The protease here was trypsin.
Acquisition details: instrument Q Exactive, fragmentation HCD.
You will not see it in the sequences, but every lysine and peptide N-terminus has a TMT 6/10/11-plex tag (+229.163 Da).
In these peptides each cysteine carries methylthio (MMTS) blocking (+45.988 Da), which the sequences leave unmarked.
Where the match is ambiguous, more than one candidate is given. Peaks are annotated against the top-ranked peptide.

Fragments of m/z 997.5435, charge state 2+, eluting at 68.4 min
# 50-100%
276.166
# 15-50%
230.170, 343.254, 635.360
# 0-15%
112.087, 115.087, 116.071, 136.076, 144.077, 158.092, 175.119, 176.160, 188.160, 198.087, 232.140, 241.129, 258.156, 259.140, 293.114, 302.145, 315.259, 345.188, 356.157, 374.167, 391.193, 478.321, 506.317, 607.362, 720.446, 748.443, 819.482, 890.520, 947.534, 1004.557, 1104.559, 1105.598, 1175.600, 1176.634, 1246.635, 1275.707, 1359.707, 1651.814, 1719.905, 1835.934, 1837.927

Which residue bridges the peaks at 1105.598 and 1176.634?
Taking the difference yields 71.036, in agreement with alanine (A), residue mass 71.037.

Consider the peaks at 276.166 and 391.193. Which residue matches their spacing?
Difference 115.027, in line with asparagine (N) with deamidation (residue mass 115.027).

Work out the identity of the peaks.
ion	m/z
y1	175.119
y2	276.166
y3	391.193
y12	1104.559
y13	1175.600
y14	1246.635
y15	1359.707
y17	1651.814
b1	343.254
b2	506.317
b3	635.360
b4	748.443
b5	819.482
b6	890.520
b7	947.534
b8	1004.557
b9	1105.598
b10	1176.634
b11	1275.707
y1-NH3	158.092
y2-H2O	258.156
y2-NH3	259.140
y3-NH3	374.167
a1	315.259
a2	478.321
a3	607.362
a4	720.446
int. YE	293.114
immonium R-NH3	112.087
immonium Y	136.076
intact tag	230.170

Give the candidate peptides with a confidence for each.
IYELAAGGTAVGTGLN(+0.98)TR, 0.99

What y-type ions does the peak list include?
y1, y2, y3, y12, y13, y14, y15 and y17.

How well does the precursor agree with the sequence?
Error +2.1 ppm vs. calculated m/z 997.5414.

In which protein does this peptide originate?
Fumarate hydratase, mitochondrial (FH, G1TUE0), residues 267 to 284; number of other genes with the same peptide: 2.